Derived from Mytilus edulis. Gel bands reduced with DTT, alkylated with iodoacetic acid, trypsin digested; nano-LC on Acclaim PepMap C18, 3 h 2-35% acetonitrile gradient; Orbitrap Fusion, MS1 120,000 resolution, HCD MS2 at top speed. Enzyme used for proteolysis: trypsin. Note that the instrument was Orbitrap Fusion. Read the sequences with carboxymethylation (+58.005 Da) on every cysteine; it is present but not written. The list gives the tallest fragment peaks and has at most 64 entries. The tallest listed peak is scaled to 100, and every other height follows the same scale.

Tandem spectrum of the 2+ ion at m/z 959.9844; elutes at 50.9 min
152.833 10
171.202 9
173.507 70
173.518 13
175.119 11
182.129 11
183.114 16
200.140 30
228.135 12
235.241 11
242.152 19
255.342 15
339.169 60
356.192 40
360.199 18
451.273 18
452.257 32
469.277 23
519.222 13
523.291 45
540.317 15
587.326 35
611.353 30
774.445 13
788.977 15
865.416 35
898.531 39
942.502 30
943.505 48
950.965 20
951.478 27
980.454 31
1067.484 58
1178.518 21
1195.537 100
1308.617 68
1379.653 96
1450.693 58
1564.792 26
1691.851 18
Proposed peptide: QVQLAAIQSDYDNLNAR
Conf.: confident, 99%
Modified residues: none
Monoisotopic mass: 1917.9545 Da
Share of listed intensity explained: 71%
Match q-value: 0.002
Organism: Mytilus edulis
Precursor neutral mass: 1917.954 Da
Peptide ends: one end was not made by the enzyme
Residues whose order the peaks leave open: Q1-V2, Y11-D12, N13-L14, N15-A16
Interpreted peaks: {"y1": 175.119, "a2": 200.140, "b2": 228.135, "int. QL": 242.152, "b3-NH3": 339.169, "b3": 356.192, "y3": 360.199, "b4-H2O": 451.273, "b4-NH3": 452.257, "b4": 469.277, "b5-NH3": 523.291, "b5": 540.317, "y5": 587.326, "b6": 611.353, "y7": 865.416, "p-NH3++": 951.478, "y8": 980.454, "y9": 1067.484, "y10-NH3": 1178.518, "y10": 1195.537, "y11": 1308.617, "y12": 1379.653, "y13": 1450.693, "y15": 1691.851}